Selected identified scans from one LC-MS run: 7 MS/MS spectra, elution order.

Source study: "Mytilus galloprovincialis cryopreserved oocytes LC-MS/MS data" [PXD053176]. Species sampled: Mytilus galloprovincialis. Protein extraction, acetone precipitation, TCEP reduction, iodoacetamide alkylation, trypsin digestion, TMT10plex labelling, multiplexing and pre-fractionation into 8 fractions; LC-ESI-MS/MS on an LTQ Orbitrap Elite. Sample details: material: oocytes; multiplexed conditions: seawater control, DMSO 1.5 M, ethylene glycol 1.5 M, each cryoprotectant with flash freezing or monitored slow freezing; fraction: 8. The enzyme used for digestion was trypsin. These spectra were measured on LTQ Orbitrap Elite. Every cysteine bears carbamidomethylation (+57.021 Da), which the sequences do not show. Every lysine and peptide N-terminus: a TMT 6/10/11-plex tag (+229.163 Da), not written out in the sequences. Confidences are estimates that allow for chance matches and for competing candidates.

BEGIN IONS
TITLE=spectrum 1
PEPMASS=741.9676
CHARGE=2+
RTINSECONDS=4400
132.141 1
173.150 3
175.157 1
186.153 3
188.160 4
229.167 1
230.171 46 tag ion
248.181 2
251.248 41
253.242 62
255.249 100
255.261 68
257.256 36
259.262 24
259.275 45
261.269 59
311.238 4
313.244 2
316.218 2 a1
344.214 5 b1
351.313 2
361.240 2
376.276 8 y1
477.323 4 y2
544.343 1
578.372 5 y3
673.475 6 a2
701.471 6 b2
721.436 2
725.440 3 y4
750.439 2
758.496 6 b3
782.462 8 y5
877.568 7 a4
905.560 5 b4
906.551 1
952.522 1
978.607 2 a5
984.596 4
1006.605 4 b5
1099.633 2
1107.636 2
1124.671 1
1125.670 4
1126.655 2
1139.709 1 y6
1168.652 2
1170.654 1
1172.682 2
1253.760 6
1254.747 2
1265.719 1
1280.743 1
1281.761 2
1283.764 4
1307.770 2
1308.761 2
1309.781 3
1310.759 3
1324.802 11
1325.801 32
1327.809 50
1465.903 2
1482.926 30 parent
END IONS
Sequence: NKGFTTK, 90%
Modified residues: only the fixed ones | Explained intensity: 20% | Cleavages seen: 6 of 6 | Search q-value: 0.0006 | Measured neutral mass: 1481.921 Da

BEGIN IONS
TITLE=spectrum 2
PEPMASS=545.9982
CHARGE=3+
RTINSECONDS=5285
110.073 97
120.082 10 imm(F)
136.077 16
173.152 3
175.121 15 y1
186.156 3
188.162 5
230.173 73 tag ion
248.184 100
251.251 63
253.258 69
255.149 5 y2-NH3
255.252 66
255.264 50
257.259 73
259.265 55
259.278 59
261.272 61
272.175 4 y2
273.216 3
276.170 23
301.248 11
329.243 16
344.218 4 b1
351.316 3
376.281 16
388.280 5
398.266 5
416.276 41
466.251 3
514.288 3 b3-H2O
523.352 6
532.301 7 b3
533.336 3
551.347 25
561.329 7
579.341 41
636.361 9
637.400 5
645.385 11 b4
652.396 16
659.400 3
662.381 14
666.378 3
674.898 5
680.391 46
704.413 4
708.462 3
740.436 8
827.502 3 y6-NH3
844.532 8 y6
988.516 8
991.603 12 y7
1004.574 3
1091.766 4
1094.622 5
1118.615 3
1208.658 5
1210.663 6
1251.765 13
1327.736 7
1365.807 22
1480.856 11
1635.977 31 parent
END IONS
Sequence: NTSIFGTGKPR, 90%
Modified residues: only the fixed ones | Explained intensity: 14% | Cleavages seen: 6 of 10 | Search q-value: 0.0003 | Protein match: Eukaryotic translation initiation factor 4H (MGAL_10B006595, A0A8B6C3A0) | Measured neutral mass: 1634.973 Da

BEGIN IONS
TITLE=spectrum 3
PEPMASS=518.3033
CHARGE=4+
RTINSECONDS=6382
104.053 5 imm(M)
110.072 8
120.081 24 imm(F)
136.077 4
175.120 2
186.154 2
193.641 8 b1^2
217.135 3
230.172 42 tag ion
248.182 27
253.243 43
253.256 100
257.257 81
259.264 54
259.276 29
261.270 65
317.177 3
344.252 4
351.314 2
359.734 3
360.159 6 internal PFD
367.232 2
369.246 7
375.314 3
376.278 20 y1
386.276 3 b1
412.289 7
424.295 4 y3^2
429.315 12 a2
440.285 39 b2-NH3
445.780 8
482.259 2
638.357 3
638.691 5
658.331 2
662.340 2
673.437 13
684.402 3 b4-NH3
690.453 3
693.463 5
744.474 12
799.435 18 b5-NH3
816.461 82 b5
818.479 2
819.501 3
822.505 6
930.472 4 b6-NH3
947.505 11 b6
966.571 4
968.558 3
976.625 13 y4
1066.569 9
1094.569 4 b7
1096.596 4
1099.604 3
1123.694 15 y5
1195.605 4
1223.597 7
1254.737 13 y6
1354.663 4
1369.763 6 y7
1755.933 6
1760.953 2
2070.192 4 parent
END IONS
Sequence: RAPFDMFENKK, 99%
Modified residues: only the fixed ones | Explained intensity: 37% | Cleavages seen: 7 of 10 | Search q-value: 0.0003 | Measured neutral mass: 2069.184 Da

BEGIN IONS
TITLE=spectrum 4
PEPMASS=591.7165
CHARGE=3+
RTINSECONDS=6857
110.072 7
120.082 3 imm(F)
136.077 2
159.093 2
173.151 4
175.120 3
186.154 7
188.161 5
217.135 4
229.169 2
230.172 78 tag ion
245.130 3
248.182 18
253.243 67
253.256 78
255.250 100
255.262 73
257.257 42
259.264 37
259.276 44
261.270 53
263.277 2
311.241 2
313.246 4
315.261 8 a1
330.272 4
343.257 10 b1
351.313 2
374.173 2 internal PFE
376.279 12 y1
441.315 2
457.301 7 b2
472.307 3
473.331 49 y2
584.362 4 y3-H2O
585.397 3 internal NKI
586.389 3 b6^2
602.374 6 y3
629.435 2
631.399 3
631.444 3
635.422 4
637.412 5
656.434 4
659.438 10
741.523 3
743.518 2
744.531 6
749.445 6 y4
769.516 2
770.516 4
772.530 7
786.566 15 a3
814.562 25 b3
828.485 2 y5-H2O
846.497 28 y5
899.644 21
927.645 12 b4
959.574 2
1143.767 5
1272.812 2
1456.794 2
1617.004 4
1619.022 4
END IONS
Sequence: INKIPFEPK, 99%
Modified residues: only the fixed ones | Explained intensity: 29% | Cleavages seen: 8 of 8 | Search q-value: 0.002 | Protein match: Glutathione S-transferase (MGAL_10B053610, A0A8B6ELX0) | Measured neutral mass: 1772.128 Da

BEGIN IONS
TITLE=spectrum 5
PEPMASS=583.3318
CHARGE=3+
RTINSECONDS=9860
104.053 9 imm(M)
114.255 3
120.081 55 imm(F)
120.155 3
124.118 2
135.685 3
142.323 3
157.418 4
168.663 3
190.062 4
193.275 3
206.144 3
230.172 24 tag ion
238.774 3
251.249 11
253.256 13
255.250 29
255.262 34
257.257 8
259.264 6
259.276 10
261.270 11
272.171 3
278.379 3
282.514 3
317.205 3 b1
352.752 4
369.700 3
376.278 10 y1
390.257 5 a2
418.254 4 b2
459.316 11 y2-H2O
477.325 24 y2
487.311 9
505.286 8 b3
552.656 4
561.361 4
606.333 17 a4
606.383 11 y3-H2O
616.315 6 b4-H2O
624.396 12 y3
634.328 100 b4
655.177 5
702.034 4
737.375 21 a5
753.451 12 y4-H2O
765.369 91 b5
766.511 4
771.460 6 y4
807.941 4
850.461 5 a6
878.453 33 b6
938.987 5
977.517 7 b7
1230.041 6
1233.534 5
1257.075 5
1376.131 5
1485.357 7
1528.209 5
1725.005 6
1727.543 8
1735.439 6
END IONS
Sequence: STSEMLVFFTK, 99%
Modified residues: only the fixed ones | Explained intensity: 64% | Cleavages seen: 10 of 10 | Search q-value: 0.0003 | Measured neutral mass: 1746.974 Da

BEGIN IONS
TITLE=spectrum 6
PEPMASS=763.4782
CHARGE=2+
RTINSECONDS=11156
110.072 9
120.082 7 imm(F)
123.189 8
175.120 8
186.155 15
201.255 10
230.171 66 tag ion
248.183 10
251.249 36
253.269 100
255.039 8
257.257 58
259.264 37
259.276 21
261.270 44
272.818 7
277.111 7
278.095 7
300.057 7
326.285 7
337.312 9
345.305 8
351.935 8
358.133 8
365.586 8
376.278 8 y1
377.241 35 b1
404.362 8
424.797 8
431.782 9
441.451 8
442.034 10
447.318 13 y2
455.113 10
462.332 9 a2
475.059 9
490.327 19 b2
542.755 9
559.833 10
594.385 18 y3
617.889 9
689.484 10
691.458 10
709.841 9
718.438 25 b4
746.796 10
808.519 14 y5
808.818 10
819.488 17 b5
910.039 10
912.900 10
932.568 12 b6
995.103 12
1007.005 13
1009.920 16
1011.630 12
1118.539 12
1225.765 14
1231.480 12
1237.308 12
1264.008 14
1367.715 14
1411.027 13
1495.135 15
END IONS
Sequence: FLIDTIFAK, 99%
Modified residues: only the fixed ones | Explained intensity: 24% | Cleavages seen: 7 of 8 | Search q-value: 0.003 | Protein match: Ubiquitin carboxyl-terminal hydrolase 47 (MGAL_10B008904, A0A8B6CCG1) | Measured neutral mass: 1524.942 Da

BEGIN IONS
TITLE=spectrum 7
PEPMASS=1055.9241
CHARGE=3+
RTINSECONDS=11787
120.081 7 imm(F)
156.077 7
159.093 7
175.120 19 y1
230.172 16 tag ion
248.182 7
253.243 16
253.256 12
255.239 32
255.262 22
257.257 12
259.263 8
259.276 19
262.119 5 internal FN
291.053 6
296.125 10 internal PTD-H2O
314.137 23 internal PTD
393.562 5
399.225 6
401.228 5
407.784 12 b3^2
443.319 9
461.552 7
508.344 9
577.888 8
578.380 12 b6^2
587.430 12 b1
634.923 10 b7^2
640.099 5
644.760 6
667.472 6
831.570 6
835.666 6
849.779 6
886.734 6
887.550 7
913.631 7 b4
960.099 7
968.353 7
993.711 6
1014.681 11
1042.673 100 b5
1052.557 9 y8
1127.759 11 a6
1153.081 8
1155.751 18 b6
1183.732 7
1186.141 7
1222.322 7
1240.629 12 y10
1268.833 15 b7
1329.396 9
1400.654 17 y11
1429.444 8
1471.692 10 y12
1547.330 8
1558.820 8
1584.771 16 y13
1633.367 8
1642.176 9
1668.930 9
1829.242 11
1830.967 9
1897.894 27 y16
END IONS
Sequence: KINVEILPTDIACSTFNFLNLER, 99%
Modified residues: only the fixed ones | Explained intensity: 49% | Cleavages seen: 12 of 22 | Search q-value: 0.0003 | Protein match: NADH dehydrogenase [ubiquinone] 1 alpha subcomplex assembly factor 3 (MGAL_10B055241, A0A8B6GN51) | Measured neutral mass: 3164.750 Da